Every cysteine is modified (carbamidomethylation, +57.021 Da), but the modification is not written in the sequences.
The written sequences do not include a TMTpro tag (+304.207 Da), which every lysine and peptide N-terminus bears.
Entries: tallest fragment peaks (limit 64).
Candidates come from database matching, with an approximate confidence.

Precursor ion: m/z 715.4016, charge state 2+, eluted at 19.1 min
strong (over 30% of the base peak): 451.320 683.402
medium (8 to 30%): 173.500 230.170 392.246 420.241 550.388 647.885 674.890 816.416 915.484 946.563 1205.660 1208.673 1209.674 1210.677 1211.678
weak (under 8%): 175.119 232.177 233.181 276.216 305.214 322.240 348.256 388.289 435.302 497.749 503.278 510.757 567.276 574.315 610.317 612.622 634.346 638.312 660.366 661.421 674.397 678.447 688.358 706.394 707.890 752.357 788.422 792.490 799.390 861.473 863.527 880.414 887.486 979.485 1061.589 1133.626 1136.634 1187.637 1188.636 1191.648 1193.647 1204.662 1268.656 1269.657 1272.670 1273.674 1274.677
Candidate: DM(+15.99)ANQVK
How sure: 99%
Mods: oxidation on M2
Formula: C48[13C]14H106N12[15N]4O19S
Precursor mass error: -0.4 ppm
Share of listed intensity explained: 54%
Protein: Parkinson disease protein 7 homolog (Park7, O88767)
Location: 176-182
Protein's organism: Rattus norvegicus
Fragment annotation: 451.320 y1 | 550.388 y2 | 678.447 y3 | 792.490 y4 | 863.527 y5 | 420.241 b1 | 567.276 b2 | 638.312 b3 | 752.357 b4 | 880.414 b5 | 979.485 b6 | 661.421 y3-NH3 | 946.563 y6-CH4SO | 503.278 b2-CH4SO | 574.315 b3-CH4SO | 688.358 b4-CH4SO | 816.416 b5-CH4SO | 915.484 b6-CH4SO | 392.246 a1 | 610.317 a3 | 683.402 precursor-CH4SO++ | 706.394 precursor-H2O++ | 305.214 tag ion

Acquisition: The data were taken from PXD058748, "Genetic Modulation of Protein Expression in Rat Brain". The biological source of the sample is Rattus norvegicus. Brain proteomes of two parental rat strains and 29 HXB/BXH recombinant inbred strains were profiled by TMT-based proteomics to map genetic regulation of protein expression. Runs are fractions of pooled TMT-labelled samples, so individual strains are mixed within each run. Conditions of this sample: material: whole brain. Peptides were produced with trypsin as the protease. Mass spectrometer: Orbitrap Fusion. Fragmentation method: HCD.